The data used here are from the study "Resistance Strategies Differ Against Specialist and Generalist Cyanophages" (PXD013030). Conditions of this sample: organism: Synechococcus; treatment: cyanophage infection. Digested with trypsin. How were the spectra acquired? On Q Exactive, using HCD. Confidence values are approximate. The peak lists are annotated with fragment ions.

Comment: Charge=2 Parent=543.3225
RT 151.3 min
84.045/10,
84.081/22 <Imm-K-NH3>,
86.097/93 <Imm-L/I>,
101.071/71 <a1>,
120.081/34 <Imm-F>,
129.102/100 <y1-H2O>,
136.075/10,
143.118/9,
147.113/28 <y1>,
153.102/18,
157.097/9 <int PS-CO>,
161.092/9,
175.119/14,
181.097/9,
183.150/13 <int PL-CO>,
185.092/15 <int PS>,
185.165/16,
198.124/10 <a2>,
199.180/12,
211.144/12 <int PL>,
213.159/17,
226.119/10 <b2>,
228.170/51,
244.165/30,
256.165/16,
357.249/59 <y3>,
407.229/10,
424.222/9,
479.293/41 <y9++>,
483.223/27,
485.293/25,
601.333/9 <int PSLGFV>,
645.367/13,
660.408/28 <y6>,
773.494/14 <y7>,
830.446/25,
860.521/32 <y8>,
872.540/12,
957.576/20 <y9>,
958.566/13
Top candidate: [Carbamidomethyl]-APSLGFVPLK (85%)
Calculated mass: 1084.6281 Da | Precursor error: +2.2 ppm | Intensity explained: 64% | Cleavages seen: 6 of 9 | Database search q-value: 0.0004 | Precursor neutral mass: 1084.630 Da